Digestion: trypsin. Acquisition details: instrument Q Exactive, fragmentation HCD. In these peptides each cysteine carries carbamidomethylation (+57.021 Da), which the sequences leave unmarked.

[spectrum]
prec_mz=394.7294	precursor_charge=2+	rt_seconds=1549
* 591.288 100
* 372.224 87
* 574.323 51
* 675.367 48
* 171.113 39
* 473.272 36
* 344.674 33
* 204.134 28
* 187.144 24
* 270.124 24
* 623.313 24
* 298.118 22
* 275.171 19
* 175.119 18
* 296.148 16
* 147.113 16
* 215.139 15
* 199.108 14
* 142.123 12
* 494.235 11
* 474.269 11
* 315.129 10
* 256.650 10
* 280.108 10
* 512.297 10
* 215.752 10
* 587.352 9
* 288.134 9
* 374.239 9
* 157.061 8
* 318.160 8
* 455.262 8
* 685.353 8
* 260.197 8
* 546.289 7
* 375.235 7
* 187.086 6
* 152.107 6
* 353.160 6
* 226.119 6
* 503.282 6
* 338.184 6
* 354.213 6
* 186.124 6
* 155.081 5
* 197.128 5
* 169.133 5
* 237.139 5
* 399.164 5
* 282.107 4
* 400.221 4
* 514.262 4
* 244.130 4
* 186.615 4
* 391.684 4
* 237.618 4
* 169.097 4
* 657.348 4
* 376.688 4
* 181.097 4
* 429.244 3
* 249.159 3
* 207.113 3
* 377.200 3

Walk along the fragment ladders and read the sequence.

For precursor m/z 394.7294 and charge 2+: neutral mass 787.444 Da.

Reading the y ions from the C-terminus, with water plus a proton (19.018) as the start:
y1 147.113: +128.095 = K
y2 260.197: +113.084 = L/I
y3 374.239: +114.042 = N
y4 503.282: +129.043 = E
y5 574.323: +71.041 = A
y6 675.367: +101.044 = T
From the final y ion to the whole peptide (MH+): 113.08 = L/I

The peptide LTAENLK is the match, with a theoretical mass of 787.444 Da. Caveat: nothing in these steps tells L from I.

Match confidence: high
Interpreted peaks: {"147.113": "y1", "187.144": "a2", "197.128": "b2-18", "215.139": "b2", "260.197": "y2", "315.129": "int(AEN)", "338.184": "y6^2", "374.239": "y3", "503.282": "y4", "574.323": "y5", "675.367": "y6"}